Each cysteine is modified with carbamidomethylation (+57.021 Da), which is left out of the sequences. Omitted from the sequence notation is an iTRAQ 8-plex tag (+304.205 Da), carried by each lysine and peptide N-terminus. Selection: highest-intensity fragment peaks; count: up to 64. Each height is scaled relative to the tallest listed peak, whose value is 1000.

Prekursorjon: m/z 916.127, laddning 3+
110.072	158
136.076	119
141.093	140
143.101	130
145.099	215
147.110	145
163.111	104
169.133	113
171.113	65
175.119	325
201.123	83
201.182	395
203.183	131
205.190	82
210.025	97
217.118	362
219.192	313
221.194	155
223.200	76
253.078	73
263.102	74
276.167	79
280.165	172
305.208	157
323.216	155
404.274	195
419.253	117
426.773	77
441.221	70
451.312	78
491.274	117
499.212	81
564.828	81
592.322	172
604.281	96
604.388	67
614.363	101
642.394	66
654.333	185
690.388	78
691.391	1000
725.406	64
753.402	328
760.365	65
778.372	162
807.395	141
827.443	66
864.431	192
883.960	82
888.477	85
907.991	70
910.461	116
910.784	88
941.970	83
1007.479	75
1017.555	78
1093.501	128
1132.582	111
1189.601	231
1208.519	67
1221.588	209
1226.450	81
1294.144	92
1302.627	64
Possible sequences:
- NCLDEAVKDNDFIYHER, 99%
Mods: only the fixed ones
Elemental formula: C105[13C]14H184N32[15N]2O38S
Cleavages seen: 9 of 16
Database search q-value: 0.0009
Order not fixed by the main ion series: C2-D4, E5-A6, V7-K8, N10-D11, F12-I13, H15-E16
Peak identities:
110.072  imm. H
136.076  imm. Y
175.119  y1
419.253  b1
441.221  y3
604.281  y4
807.395  b4
827.443  b9^2
864.431  y6
941.970  b11^2
1007.479  b6
1093.501  y8
1208.519  y9

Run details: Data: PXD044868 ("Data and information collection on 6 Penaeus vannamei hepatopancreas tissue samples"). The sample material stems from Penaeus vannamei. The sample: material: hepatopancreas; treatment: white spot syndrome virus infection; time: 12 h post infection. The proteins underwent trypsin digestion. Which instrument? Q Exactive HF.